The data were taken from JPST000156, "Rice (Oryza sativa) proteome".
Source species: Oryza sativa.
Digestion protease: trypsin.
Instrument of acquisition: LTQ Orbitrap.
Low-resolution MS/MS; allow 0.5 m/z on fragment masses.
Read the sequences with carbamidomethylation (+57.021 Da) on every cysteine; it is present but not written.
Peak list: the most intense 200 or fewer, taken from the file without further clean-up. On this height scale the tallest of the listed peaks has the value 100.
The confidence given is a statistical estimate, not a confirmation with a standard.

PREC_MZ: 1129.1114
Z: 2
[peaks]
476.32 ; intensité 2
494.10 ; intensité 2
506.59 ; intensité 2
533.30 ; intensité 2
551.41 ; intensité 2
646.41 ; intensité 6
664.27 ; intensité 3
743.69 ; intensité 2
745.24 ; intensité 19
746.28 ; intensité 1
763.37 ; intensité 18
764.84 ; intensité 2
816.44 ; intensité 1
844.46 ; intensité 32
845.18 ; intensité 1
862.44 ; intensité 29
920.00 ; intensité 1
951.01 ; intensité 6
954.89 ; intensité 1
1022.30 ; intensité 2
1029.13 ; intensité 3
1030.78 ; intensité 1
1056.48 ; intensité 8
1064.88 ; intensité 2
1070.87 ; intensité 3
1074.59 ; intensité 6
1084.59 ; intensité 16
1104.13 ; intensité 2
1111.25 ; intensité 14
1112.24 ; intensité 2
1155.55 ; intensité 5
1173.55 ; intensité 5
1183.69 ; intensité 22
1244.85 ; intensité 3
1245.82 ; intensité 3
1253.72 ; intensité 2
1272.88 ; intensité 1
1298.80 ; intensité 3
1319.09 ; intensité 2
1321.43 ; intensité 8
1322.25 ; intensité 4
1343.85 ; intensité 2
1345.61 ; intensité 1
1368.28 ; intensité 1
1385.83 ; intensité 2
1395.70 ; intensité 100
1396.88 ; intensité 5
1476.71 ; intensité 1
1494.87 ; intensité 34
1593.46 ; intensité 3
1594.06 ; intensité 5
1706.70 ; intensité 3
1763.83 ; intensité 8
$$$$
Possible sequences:
  EAGVHGLVVPDVPLEETNILR (prob. 99%)
PTMs: none; Formula: C100H165N27O32; Monoisotopic mass: 2256.2114 Da; Precursor mass error: -1.4 ppm; Matched intensity: 82%; Bonds covered: 9 of 20; Precursor neutral mass: 2256.208 Da
Fragment annotation: b_5-H2O = 476.32, b_5 = 494.10, b_6-H2O = 533.30, b_7-H2O = 646.41, b_7 = 664.27, y_6 or b_8-H2O = 745.24, b_8 = 763.37, b_9-H2O = 844.46, b_9 = 862.44, y_17^2 = 951.01, y_19^2 = 1029.13, b_11-H2O = 1056.48, b_11 = 1074.59, y_9 = 1084.59, b_12-H2O = 1155.55, b_12 = 1173.55, y_10 = 1183.69, y_11 = 1298.80, y_12 = 1395.70, y_12+i = 1396.88, y_13 = 1494.87, y_14 = 1594.06, y_16 = 1763.83